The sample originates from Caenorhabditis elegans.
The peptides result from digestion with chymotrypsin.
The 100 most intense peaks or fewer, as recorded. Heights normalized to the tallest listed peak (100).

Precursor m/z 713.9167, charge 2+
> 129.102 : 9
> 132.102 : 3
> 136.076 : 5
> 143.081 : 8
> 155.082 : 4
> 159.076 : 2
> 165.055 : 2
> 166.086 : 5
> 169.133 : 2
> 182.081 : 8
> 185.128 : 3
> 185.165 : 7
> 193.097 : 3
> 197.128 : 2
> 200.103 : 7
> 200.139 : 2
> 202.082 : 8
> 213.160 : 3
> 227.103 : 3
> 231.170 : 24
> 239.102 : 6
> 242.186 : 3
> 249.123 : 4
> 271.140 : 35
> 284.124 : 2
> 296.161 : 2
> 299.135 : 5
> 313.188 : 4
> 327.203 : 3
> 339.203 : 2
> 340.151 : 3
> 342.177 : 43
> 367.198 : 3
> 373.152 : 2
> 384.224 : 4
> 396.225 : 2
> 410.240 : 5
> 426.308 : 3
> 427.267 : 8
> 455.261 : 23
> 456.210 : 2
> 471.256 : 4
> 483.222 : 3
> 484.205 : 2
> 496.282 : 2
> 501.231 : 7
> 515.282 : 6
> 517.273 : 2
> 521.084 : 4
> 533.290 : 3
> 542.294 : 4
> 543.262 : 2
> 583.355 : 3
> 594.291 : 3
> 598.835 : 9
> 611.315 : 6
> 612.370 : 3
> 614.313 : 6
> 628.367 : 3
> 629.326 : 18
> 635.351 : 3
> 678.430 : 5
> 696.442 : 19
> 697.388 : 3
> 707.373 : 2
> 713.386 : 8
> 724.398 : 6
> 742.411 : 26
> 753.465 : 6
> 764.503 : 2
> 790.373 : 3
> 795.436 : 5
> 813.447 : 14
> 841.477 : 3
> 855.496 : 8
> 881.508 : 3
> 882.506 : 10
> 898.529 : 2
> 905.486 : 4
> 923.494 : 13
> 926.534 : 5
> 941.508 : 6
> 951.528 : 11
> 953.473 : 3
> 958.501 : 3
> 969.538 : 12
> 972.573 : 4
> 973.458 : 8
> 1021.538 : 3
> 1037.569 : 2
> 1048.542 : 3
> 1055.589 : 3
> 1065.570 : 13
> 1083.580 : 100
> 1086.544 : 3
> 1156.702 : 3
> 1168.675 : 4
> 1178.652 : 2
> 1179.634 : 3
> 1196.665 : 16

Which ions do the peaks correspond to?
1083.58 → b(11)
342.18 → b(4)
271.14 → b(3)
231.17 → y(2)
455.26 → b(5)
696.44 → b(7)
1196.67 → b(12)
1065.57 → b(11)-H2O
969.54 → b(10)
951.53 → b(10)-H2O
882.51 → b(9)
598.84 → b(12)++
143.08 → b(2)
202.08 → internal-SN
427.27 → a(5)
200.10 → internal-AQ
753.47 → b(8)
678.43 → b(7)-H2O
972.57 → y(9)
1168.68 → a(12)
542.29 → b(11)++
384.22 → internal-AQAI
313.19 → internal-QAI
327.20 → internal-NIV
132.10 → y(1)
242.19 → internal-IK
533.29 → b(11)-H2O++
1179.63 → b(12)-NH3
213.16 → y(2)-H2O
1055.59 → a(11)
426.31 → internal-AIKL
583.36 → b(6)
1156.70 → y(11)
185.13 → internal-AI
1178.65 → b(12)-H2O

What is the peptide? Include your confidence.
AAQAIKLGESNIVL
Probability correct: 0.99
Competing matches: nothing close

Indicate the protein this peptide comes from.
3-ketoacyl-CoA thiolase, mitochondrial (acaa-2, O45552), residues 101 to 114.